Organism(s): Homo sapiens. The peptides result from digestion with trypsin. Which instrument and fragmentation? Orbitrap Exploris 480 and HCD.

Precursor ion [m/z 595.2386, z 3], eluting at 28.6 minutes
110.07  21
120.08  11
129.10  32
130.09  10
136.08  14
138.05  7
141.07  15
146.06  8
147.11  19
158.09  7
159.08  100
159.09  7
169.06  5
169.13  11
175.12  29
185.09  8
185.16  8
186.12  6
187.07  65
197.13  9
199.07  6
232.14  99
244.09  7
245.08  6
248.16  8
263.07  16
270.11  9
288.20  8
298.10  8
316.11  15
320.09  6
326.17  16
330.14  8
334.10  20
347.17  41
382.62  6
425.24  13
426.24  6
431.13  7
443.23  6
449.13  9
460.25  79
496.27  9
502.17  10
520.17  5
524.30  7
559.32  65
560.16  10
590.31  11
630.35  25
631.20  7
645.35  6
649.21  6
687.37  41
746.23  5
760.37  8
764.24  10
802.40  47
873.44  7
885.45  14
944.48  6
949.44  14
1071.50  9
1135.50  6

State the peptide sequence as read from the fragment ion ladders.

Precursor neutral mass is 1782.694 Da (m/z 595.2386, charge state 3+).

Series: y; read from: C-terminus; start: water plus a proton (19.018):
y1 175.12: +156.10 = R
y2 232.14: +57.02 = G
y3 347.17: +115.03 = D
y4 460.25: +113.08 = L/I
y5 559.32: +99.07 = V
y6 630.35: +71.03 = A
y7 687.37: +57.02 = G
y8 802.40: +115.03 = D
y9 949.44: +147.04 = M(+15.99)
y(n) 1135.50: +186.06 = a gap (could be W, or A + D, or E + G, in either order)
From: last y ion; to: whole peptide (MH+); difference: 648.20 = an unread stretch

We read the b series from the N-terminus, starting from a proton (1.007):
b(n) 187.07: +186.06 = a gap (could be W, or A + D, or E + G, in either order)
b(n) 316.11: +129.04 = E
b(n) 431.13: +115.02 = D
b(n) 502.17: +71.04 = A
b(n) 649.21: +147.04 = M(+15.99)
b(n) 764.24: +115.03 = D

b 764.24 plus y 949.44 differs from the neutral mass plus two protons by 71.03 = A

Result: [gap 186.06]EDAM(ox)DAM(ox)DGAVLDGR, incomplete where a mass is shown. Mass does not tell L from I, so L stands for either.

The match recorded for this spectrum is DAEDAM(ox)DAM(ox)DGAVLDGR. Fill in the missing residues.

186.06: DA, 186.064 by calculation
Its calculated mass is 1782.704 Da, and the precursor gives 1782.694.

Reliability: confident, 99%
Peaks accounted for:
y1-NH3+ 158.09
a2+ 159.08
b2-H2O+ 169.06
y1+ 175.12
b2+ 187.07
y2+ 232.14
int(DGA) 244.09
int(ED) 245.08
int(M(ox)D) 263.07
b3-H2O+ 298.10
b3+ 316.11
int(M(ox)DG) 320.09
y3-NH3+ 330.14
int(DAM(ox)) 334.10
y3+ 347.17
b4+ 431.13
y4-NH3+ 443.23
int(DAM(ox)D) 449.13
y4+ 460.25
b5+ 502.17
y5+ 559.32
y6+ 630.35
b6-H2O+ 631.20
b6+ 649.21
y7+ 687.37
b7-H2O+ 746.23
b7+ 764.24
y8+ 802.40
y9+ 949.44
y11-CH4SO+ 1071.50
y11+ 1135.50